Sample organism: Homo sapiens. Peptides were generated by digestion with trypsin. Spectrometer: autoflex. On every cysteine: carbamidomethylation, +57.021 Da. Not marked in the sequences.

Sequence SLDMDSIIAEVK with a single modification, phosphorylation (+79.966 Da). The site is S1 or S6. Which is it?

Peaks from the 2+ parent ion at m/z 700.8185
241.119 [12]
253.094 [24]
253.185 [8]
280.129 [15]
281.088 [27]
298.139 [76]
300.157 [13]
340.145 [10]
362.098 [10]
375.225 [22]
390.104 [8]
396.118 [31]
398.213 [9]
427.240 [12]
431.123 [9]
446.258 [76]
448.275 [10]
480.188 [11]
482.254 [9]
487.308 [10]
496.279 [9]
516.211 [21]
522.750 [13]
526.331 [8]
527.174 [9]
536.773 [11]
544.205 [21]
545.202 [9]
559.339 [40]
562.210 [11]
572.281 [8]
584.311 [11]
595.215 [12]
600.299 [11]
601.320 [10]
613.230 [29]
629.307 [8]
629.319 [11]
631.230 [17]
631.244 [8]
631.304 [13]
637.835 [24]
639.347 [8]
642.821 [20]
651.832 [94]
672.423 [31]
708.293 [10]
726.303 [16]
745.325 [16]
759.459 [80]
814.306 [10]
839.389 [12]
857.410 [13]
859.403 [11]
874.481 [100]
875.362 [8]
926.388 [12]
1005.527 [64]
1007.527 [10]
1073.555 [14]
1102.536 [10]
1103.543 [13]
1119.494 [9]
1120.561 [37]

When tested against y7+ at 759.459, y8+ at 874.481 and y9+ at 1005.527, the placement at S1 holds and the placement at S6 does not. The modified site is S1, giving S(+79.97)LDMDSIIAEVK.

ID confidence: secure
Ion assignments: [(375.225, "y3+"), (446.258, "y4+"), (559.339, "y5+"), (672.423, "y6+"), (759.459, "y7+"), (874.481, "y8+"), (1005.527, "y9+"), (1120.561, "y10+"), (281.088, "b2+"), (396.118, "b3+"), (1102.536, "y10-H2O+"), (1103.543, "y10-NH3+"), (298.139, "b3-H3PO4+"), (544.205, "b5-H3PO4+"), (631.244, "b6-H3PO4+"), (857.410, "b8-H3PO4+"), (253.094, "a2+"), (651.832, "precursor-H3PO4++"), (300.157, "internal-AEV"), (362.098, "internal-DMD")]